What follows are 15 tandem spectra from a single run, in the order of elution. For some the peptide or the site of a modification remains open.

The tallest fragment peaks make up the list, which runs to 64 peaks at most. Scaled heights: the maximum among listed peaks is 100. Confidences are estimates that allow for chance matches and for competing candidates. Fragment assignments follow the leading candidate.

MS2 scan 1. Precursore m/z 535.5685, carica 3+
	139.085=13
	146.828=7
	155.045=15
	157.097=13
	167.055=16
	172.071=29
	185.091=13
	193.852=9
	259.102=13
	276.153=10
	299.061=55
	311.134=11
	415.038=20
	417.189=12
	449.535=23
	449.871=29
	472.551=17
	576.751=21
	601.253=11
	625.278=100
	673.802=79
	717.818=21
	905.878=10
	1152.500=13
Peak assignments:
y2	276.15
y10	1152.50
y10++	576.75
y11++	625.28
y12++	673.80
y12+++	449.54
b2	172.07
b3	259.10
b2-NH3	155.05
internal SP-CO	157.10
internal SP	185.09
y12+++ isotope	449.87
Proposed peptide: GNSPPSSGEAC[Carbamidomethyl]REEK
Est. probability: 90%
Theoretical neutral mass: 1603.6896 Da | Intensity explained: 64% | Protein match: N-alpha-acetyltransferase 10 (NAA10, P41227) | Observed mass: 1603.684 Da

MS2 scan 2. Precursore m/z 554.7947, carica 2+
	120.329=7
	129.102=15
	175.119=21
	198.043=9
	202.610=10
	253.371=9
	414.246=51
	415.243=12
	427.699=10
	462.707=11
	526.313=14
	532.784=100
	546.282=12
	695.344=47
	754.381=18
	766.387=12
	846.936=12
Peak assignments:
y1	175.12
y4	414.25
y7	754.38
b6	695.34
b7	766.39
parent-NH3++	546.28
Proposed peptide: TPRPQDAPAR
Est. probability: 90%
Theoretical neutral mass: 1107.5785 Da | Intensity explained: 44% | Protein match: Cordon-bleu protein-like 1 (COBLL1, Q53SF7) | Observed mass: 1107.575 Da

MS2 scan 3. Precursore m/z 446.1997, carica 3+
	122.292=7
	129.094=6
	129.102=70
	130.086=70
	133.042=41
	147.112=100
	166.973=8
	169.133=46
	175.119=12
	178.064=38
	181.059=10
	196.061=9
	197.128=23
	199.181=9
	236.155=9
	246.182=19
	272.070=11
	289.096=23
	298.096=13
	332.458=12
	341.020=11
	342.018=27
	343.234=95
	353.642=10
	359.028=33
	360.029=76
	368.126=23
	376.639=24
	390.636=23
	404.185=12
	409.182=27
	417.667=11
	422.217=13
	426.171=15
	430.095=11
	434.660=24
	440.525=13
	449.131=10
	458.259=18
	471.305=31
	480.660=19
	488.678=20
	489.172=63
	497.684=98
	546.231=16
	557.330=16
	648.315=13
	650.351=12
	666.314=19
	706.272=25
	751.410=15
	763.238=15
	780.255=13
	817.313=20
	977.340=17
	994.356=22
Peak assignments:
y1	147.11
y2	246.18
y3	343.23
y4	458.26
y5	557.33
y7	751.41
b2	289.10
b3	449.13
b6	780.26
b6++	390.64
b8	994.36
b8++	497.68
y1-H2O	129.10
y1-NH3	130.09
b2-NH3	272.07
b6-NH3	763.24
b8-NH3	977.34
b8-H2O++	488.68
b8-NH3++	489.17
a1	133.04
parent-NH3+++	440.53
internal PV-CO	169.13
internal PV	197.13
internal C[Carbamidomethyl]H	298.10
internal GHVD	409.18
Proposed peptide: C[Carbamidomethyl]QC[Carbamidomethyl]HGHVDPVK
Est. probability: 99%
Theoretical neutral mass: 1335.5812 Da | Intensity explained: 61% | Protein match: Multiple epidermal growth factor-like domains protein 9 (MEGF9, Q9H1U4) | Observed mass: 1335.577 Da

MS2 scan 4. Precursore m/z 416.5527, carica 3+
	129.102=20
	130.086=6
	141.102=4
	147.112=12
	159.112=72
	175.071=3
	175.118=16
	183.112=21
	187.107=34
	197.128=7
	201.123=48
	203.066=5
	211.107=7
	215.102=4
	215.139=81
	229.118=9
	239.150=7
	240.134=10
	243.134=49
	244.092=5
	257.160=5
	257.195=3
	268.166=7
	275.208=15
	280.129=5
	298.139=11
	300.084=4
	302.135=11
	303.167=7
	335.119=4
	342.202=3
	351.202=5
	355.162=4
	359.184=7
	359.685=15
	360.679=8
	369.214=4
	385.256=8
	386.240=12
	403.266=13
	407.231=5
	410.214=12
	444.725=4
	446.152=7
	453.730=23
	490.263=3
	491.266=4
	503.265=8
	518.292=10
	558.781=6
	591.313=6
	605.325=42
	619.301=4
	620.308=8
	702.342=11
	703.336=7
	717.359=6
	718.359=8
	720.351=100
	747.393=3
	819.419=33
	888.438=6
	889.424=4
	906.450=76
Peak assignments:
y1	147.11
y2	275.21
y3	403.27
y4	518.29
y5	605.33
y5++	303.17
y6	720.35
y6++	360.68
y7	819.42
y7++	410.21
y8	906.45
y8++	453.73
y9++	503.27
b2	243.13
b3	342.20
y1-H2O	129.10
y1-NH3	130.09
y2-H2O	257.20
y3-H2O	385.26
y3-NH3	386.24
y6-H2O	702.34
y8-H2O	888.44
y8-NH3	889.42
y8-H2O++	444.73
y10-H2O++	558.78
a2	215.14
internal VS-CO	159.11
internal DS-CO	175.07
internal VS	187.11
internal EV-CO	201.12
internal DS	203.07
internal EV-H2O	211.11
internal VD	215.10
internal EV	229.12
internal DQ	244.09
internal QK	257.16
internal SVD	302.14
internal DSDQ	446.15
Proposed peptide: LEVSVDSDQKK
Est. probability: 99%
Theoretical neutral mass: 1246.6405 Da | Intensity explained: 81% | Protein match: Integrin alpha-V (ITGAV, P06756) | Observed mass: 1246.636 Da

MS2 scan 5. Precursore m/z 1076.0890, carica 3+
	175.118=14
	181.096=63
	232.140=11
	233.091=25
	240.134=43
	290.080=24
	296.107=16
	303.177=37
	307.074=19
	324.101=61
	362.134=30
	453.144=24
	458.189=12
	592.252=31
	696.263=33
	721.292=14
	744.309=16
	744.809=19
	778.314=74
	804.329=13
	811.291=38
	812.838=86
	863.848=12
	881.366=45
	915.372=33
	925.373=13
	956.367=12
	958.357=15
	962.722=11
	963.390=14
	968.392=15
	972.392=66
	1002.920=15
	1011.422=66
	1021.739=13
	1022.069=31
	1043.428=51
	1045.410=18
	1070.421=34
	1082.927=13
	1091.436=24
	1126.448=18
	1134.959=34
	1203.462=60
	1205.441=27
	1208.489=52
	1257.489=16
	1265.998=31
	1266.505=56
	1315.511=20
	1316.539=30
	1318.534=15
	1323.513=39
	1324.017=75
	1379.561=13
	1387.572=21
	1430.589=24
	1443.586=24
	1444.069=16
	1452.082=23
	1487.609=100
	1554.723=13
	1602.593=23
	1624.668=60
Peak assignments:
y1	175.12
y2	232.14
y3	303.18
y5	592.25
y6	721.29
y7	778.31
y8	915.37
y8++	458.19
y9	972.39
y10	1043.43
y11	1203.46
y12	1316.54
y13	1430.59
y14	1487.61
y14++	744.31
y15	1624.67
y15++	812.84
y16++	881.37
y18++	1011.42
y19++	1091.44
y20++	1134.96
y21++	1208.49
y22++	1266.00
y23++	1323.51
y24++	1387.57
y24+++	925.37
y25++	1452.08
y25+++	968.39
y26+++	1021.74
b2	324.10
b3	453.14
b5	696.26
b6	811.29
b7	958.36
b12	1602.59
y15-NH3++	804.33
y18-NH3++	1002.92
y19-NH3++	1082.93
y20-NH3++	1126.45
y22-NH3++	1257.49
a2	296.11
parent-NH3+++	1070.42
internal C[Carbamidomethyl]E	290.08
y14++ isotope	744.81
y26+++ isotope	1022.07
y22++ isotope	1266.51
y23++ isotope	1324.02
Proposed peptide: YC[Carbamidomethyl]EKDDFSC[Carbamidomethyl]PYHHGNLC[Carbamidomethyl]AGHGEC[Carbamidomethyl]EAGR
Est. probability: 99%
Theoretical neutral mass: 3225.2546 Da | Intensity explained: 81% | Protein match: Integrin beta-8 (ITGB8, P26012) | Observed mass: 3225.245 Da

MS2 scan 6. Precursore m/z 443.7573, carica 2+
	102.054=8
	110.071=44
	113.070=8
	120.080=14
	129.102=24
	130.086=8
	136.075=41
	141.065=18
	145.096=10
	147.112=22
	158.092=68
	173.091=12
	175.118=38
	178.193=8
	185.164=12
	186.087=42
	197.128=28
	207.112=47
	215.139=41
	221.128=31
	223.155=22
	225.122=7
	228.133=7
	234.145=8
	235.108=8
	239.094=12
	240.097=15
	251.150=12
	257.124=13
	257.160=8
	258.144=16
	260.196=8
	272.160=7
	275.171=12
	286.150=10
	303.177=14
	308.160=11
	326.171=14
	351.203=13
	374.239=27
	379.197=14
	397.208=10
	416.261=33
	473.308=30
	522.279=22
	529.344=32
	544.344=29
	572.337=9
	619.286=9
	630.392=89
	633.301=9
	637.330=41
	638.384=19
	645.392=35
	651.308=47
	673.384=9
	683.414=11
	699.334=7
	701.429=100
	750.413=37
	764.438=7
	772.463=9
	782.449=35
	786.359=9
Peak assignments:
y1	175.12
y2	303.18
y3	416.26
y4	529.34
y5	630.39
y6	701.43
y7	772.46
b2	186.09
b3	257.12
y2-NH3	286.15
y6-H2O	683.41
b3-NH3	240.10
a2	158.09
Proposed peptide: NAATLIQR
Est. probability: 99%
Theoretical neutral mass: 885.5032 Da | Intensity explained: 33% | Protein match: Unconventional myosin-VIIa (MYO7A, Q13402) | Observed mass: 885.500 Da

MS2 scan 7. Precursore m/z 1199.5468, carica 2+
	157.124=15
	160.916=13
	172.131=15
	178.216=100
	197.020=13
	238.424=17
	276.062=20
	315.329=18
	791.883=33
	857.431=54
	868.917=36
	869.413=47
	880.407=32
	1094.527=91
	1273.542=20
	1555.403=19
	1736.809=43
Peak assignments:
y7	857.43
y13++	791.88
y15	1736.81
y15++	868.92
b2	276.06
y15++ isotope	869.41
Proposed peptide: C[Carbamidomethyl]DITTAPGPPDQC[Carbamidomethyl]KPPQVTC[Carbamidomethyl]R
Est. probability: 60%
Observed mass: 2397.079 Da

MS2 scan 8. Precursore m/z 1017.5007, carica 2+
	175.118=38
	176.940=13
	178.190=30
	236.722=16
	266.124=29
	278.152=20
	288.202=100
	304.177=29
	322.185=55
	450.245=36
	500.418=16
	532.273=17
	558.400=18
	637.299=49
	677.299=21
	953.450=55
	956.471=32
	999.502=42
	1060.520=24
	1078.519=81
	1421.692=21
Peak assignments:
y2	278.15
y5	637.30
y9	1078.52
y12	1421.69
b3	322.19
b4	450.25
b8	956.47
b3-H2O	304.18
internal HQ	266.12
Proposed peptide: ALHQYTLEPSEKPFDMK
Est. probability: 90%
Theoretical neutral mass: 2032.9928 Da | Intensity explained: 47% | Protein match: Coatomer subunit gamma-2 (COPG2, Q9UBF2) | Observed mass: 2032.987 Da

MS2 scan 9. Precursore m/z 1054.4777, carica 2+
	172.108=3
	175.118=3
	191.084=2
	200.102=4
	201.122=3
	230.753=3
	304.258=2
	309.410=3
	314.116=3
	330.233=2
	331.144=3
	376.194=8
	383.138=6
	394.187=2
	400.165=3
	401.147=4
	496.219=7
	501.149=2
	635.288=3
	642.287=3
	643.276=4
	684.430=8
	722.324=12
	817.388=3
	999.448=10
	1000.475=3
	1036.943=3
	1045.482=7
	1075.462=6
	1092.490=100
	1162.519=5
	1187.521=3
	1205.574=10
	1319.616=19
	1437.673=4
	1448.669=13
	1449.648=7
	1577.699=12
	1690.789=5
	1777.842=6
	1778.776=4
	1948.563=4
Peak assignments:
y1	175.12
y3	376.19
y5	635.29
y6	722.32
y9	1092.49
y10	1205.57
y11	1319.62
y12	1448.67
y13	1577.70
y14	1690.79
b2	200.10
b3	331.14
y7-H2O	817.39
y9-NH3	1075.46
b3-NH3	314.12
b4-H2O	400.17
b4-NH3	401.15
b6-H2O	642.29
b6-NH3	643.28
b9-NH3	999.45
a2	172.11
parent-H2O++	1045.48
internal SL	201.12
Proposed peptide: QAMSLEENLPC[Carbamidomethyl]ISC[Carbamidomethyl]VSNR
Est. probability: 99%
Theoretical neutral mass: 2106.9496 Da | Intensity explained: 76% | Protein match: Plexin-B2 (PLXNB2, O15031) | Observed mass: 2106.941 Da

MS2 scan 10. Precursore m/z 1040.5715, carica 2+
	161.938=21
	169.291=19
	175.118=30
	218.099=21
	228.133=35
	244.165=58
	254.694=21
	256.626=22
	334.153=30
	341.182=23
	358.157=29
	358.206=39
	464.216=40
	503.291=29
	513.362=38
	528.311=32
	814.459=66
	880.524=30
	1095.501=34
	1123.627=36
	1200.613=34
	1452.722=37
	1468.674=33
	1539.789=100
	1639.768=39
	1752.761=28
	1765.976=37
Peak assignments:
y2	244.17
y3	358.21
y5	528.31
y9	880.52
y11	1123.63
y15	1539.79
y17	1765.98
b10	1200.61
y3-NH3	341.18
Proposed peptide: KWLISTDLDQPAAIAVNPK
Est. probability: 90%
Theoretical neutral mass: 2079.1364 Da | Intensity explained: 40% | Protein match: Low-density lipoprotein receptor-related protein 2 (LRP2, P98164) | Observed mass: 2079.128 Da

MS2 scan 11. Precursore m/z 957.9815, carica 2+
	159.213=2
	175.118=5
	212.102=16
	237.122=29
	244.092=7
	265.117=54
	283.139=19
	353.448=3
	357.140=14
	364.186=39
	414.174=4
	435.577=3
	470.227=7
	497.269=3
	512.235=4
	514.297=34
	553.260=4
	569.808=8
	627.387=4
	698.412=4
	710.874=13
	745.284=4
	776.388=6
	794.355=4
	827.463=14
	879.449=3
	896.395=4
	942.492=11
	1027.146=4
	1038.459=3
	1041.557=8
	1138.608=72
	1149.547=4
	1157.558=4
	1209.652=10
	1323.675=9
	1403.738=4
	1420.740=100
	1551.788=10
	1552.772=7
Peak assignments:
y1	175.12
y4	514.30
y5	627.39
y6	698.41
y7	827.46
y8	942.49
y9	1041.56
y10	1138.61
y10++	569.81
y11	1209.65
y12	1323.68
y13	1420.74
y13++	710.87
y14	1551.79
y14++	776.39
b2	265.12
b3	364.19
y4-NH3	497.27
y13-NH3	1403.74
a2	237.12
internal PN	212.10
internal PNA	283.14
internal PVDEA	512.24
Proposed peptide: TYVMPNAPVDEAIPLER
Est. probability: 99%
Theoretical neutral mass: 1913.9557 Da | Intensity explained: 85% | Protein match: Endonuclease G, mitochondrial (ENDOG, Q14249) | Observed mass: 1913.948 Da

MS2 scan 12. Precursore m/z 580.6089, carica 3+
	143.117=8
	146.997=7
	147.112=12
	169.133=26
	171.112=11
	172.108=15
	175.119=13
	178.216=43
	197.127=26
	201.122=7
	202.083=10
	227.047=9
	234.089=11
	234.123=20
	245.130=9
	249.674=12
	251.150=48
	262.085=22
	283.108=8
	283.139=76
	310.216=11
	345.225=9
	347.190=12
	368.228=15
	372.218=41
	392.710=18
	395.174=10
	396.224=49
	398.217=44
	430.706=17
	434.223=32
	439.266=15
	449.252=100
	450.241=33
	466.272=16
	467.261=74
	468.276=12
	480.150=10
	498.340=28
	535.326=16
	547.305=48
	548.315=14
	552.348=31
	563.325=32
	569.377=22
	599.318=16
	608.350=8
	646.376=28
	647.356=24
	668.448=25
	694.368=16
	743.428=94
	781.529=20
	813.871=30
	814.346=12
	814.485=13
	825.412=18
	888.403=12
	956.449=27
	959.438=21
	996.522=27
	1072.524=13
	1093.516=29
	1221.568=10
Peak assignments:
y1	175.12
y3	345.23
y5	563.33
y6	694.37
y7	825.41
y8	956.45
y9	1093.52
y10	1221.57
y14++	813.87
b2	171.11
a2	143.12
Proposed peptide: IGSNFQHMMMFAGLR
Est. probability: 90%
Theoretical neutral mass: 1738.8106 Da | Intensity explained: 13% | Protein match: Sodium/hydrogen exchanger 6 (SLC9A6, Q92581) | Observed mass: 1738.805 Da

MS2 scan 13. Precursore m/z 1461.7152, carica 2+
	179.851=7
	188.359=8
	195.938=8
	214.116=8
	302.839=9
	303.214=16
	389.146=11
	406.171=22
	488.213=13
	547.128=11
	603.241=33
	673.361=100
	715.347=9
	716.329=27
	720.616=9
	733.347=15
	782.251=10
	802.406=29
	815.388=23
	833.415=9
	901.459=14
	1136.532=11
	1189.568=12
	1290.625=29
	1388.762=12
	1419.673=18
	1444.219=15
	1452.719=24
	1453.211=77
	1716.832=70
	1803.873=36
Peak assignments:
y2	303.21
y6	673.36
y7	802.41
y8	901.46
y12	1290.63
y13	1419.67
y16	1716.83
y17	1803.87
b3	406.17
b6	733.35
b3-NH3	389.15
b4-NH3	488.21
b5-NH3	603.24
b6-H2O	715.35
b6-NH3	716.33
b7-NH3	815.39
b11-NH3	1189.57
parent-H2O++	1452.72
parent-NH3++	1453.21
Proposed peptide: QNYVDLVSSLSPSLESSSQVEPGTDRK
Est. probability: 90%
Theoretical neutral mass: 2921.4254 Da | Intensity explained: 83% | Protein match: Enoyl-CoA delta isomerase 2 (ECI2, O75521) | Observed mass: 2921.416 Da

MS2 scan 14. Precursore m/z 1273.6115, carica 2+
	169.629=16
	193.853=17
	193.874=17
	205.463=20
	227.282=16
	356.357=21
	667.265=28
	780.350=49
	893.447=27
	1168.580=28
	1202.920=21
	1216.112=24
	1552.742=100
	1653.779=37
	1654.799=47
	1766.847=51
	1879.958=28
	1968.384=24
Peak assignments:
y9	1168.58
y13	1552.74
y14	1653.78
y16	1879.96
b6	667.27
b7	780.35
Proposed peptide: DPSETHILTPASEPVFYQVMER
Est. probability: 90%
Theoretical neutral mass: 2545.2159 Da | Intensity explained: 47% | Protein match: Arylsulfatase L (ARSL, P51690) | Observed mass: 2545.208 Da

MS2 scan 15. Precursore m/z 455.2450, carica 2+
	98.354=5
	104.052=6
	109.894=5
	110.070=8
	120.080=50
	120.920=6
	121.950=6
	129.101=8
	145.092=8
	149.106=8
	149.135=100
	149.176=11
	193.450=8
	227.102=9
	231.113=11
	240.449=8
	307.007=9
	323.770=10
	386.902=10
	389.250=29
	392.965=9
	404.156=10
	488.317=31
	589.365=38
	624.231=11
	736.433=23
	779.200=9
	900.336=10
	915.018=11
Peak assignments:
y3	389.25
y4	488.32
y5	589.37
y6	736.43
immonium M	104.05
immonium F	120.08
Proposed peptide: [Acetyl]-MFTVLTR
Est. probability: 99%
Theoretical neutral mass: 908.4790 Da | Intensity explained: 38% | Protein match: Ectonucleoside triphosphate diphosphohydrolase 3 (ENTPD3, O75355) | Observed mass: 908.475 Da

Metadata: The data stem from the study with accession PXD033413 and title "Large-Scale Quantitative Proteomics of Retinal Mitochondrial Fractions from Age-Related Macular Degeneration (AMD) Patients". The biological source of the sample is Homo sapiens. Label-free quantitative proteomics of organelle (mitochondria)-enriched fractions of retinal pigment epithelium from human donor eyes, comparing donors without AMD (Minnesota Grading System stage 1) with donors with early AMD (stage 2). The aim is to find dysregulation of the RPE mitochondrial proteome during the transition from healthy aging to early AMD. Sample conditions: material: retinal pigment epithelium, organelle-enriched fraction; clinical group: early AMD (Minnesota Grading System stage 2). The proteins were cleaved with trypsin. MS instrument: Orbitrap Fusion Lumos.